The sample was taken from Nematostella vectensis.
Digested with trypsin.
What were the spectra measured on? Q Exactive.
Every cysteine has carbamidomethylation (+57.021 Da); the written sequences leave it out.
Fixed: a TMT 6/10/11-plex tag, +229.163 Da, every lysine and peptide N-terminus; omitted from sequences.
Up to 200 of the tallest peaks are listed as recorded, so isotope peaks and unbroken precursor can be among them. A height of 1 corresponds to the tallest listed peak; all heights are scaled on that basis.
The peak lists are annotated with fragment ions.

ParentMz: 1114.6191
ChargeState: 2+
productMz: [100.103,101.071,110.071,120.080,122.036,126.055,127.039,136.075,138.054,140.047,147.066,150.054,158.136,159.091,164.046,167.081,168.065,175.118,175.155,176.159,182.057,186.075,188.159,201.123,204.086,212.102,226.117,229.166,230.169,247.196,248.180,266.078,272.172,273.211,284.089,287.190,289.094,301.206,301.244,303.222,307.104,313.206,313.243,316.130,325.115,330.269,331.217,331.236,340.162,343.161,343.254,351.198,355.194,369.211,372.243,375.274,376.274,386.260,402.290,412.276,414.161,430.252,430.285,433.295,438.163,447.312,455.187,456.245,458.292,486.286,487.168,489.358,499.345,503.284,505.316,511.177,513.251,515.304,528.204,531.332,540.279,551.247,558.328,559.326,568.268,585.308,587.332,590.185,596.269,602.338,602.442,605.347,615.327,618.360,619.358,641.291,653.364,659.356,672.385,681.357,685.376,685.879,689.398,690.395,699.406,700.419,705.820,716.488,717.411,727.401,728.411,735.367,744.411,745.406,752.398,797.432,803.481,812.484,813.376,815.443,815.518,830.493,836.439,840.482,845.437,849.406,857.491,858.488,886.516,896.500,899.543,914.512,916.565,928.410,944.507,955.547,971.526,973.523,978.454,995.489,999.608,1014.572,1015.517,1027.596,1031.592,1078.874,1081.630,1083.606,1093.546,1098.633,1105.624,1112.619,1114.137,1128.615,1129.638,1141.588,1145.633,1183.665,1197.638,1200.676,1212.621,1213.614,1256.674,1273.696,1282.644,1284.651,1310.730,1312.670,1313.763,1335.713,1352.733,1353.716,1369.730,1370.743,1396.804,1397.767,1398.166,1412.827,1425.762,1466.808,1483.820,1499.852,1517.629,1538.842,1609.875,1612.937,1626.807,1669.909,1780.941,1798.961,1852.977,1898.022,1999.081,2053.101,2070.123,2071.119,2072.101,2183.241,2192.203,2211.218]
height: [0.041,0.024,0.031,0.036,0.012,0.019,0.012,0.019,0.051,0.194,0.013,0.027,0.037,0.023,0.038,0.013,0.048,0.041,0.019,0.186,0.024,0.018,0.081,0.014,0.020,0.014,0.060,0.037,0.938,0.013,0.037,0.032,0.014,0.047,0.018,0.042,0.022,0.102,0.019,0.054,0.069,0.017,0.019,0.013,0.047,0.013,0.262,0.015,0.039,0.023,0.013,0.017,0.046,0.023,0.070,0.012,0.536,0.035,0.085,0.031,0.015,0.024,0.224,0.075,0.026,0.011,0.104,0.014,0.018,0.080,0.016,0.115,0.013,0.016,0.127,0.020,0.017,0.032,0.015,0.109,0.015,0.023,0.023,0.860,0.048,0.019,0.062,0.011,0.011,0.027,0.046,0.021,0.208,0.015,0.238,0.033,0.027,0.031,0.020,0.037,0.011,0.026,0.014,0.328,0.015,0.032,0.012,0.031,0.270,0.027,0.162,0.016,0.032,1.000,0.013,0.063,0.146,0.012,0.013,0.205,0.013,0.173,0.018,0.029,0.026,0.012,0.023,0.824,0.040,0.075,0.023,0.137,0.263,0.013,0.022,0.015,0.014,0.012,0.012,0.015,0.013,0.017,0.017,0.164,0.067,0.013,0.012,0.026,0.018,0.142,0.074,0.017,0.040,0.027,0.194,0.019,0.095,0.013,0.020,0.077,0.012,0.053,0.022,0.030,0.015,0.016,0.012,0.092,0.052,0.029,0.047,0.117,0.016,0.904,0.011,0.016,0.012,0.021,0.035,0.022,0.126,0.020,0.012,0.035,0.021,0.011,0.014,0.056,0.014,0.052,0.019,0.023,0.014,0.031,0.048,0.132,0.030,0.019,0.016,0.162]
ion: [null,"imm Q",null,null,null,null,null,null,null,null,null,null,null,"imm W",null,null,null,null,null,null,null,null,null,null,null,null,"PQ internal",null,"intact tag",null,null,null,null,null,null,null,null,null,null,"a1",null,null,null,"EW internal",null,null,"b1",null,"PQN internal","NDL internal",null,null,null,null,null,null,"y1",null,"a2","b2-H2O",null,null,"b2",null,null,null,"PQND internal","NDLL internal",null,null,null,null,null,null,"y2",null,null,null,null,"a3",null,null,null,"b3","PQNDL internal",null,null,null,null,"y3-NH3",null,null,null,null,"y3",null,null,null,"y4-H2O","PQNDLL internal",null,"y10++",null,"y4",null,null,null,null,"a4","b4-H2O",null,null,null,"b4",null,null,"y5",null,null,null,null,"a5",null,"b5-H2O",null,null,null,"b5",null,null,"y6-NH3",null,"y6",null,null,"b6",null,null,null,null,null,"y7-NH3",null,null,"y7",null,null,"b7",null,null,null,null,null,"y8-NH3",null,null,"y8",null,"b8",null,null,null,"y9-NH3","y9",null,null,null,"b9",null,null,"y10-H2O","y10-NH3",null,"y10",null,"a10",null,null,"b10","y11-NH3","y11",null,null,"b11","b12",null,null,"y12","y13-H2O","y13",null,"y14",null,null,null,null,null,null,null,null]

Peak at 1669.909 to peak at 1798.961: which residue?
The difference is 129.052, which corresponds to glutamate (E), residue mass 129.043.

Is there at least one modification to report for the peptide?
Negative.

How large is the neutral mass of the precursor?
From (m/z − 1.00728) × 2 we get 2227.224 Da.

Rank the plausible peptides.
TVEWLPQNDLLANEK
Reliability: very high, 99%

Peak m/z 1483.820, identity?
The ion y11 accounts for m/z 1483.820: the last 11 residues (LPQNDLLANEK), charge 1+.